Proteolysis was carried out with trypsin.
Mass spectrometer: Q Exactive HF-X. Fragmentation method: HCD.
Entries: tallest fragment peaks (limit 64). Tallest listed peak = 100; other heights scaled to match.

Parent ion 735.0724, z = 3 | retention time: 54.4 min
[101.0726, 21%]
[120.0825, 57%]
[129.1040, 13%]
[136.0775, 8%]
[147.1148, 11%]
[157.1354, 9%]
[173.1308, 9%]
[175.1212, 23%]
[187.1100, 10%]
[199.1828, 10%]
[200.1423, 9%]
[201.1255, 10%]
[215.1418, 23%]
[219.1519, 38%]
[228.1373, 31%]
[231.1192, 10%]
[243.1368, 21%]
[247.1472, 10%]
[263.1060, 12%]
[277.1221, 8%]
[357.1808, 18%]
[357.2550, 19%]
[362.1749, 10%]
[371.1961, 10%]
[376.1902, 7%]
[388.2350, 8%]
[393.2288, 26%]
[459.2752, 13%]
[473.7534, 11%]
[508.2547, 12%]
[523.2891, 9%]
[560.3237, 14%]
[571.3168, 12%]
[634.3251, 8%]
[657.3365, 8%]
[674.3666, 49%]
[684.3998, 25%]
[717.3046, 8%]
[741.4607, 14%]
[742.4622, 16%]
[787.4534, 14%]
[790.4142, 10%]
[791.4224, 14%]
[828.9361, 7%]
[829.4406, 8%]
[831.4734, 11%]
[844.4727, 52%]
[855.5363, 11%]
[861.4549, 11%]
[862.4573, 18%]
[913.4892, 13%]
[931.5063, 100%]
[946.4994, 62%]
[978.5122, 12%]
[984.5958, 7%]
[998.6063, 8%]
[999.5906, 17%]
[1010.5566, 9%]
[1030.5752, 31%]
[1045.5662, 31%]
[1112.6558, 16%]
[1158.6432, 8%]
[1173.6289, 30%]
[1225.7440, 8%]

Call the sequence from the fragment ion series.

For the precursor at m/z 735.0724 in charge state 3+, the neutral mass is 2202.195 Da.

Reading from the C-terminal end, the y series starts at water plus a proton (19.018):
y1 175.1212: +156.1034 = R
y3 388.2350: +213.1138 = a gap (could be G + R, or N + V, in either order)
y4 459.2752: +71.0402 = A
y5 560.3237: +101.0485 = T
y6 674.3666: +114.0429 = N
y7 787.4534: +113.0868 = L/I
y8 844.4727: +57.0193 = G
y9 931.5063: +87.0336 = S
y10 1030.5752: +99.0689 = V
y11 1158.6432: +128.0680 = Q
Subtracting the last y ion from MH+: 1044.56 = an unresolved gap

For the b series, read from the N-terminus and start from a proton (1.007):
b2 200.1423: +199.1350 = a gap (could be A + K, in either order)
b(n) 571.3168: +371.1745 = an unresolved gap
b(n) 684.3998: +113.0830 = L/I
b(n) 831.4734: +147.0736 = F
b(n) 946.4994: +115.0260 = D
b(n) 1045.5662: +99.0668 = V
b(n) 1173.6289: +128.0627 = Q

Together the steps give {199.1350}{371.1745}LFDVQVSGLNTA{213.1138}R, with each open stretch written as its mass. Each L may be isoleucine.

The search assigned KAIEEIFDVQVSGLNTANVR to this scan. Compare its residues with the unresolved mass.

199.1350 = KA (calculated 199.132)
371.1745 = IEE (calculated 371.169)
213.1138 = NV (calculated 213.111)
Peptide mass: 2202.164 Da (calculated).

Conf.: 99%
Peak annotations:
ion	m/z
imm. Q	101.0726
imm. F	120.0825
y1+	175.1212
internal-VS	187.1100
b2+	200.1423
internal-IE-CO	215.1418
internal-VQ	228.1373
internal-IE	243.1368
internal-FD	263.1060
internal-FDV	362.1749
internal-IFD	376.1902
y3+	388.2350
y4+	459.2752
b8++	473.7534
b9++	523.2891
y5+	560.3237
b5+	571.3168
y6-NH3+	657.3365
y6+	674.3666
b6+	684.3998
y7+	787.4534
b7+	831.4734
y8+	844.4727
y9-H2O+	913.4892
y9+	931.5063
b8+	946.4994
y10+	1030.5752
b9+	1045.5662
y11+	1158.6432
b10+	1173.6289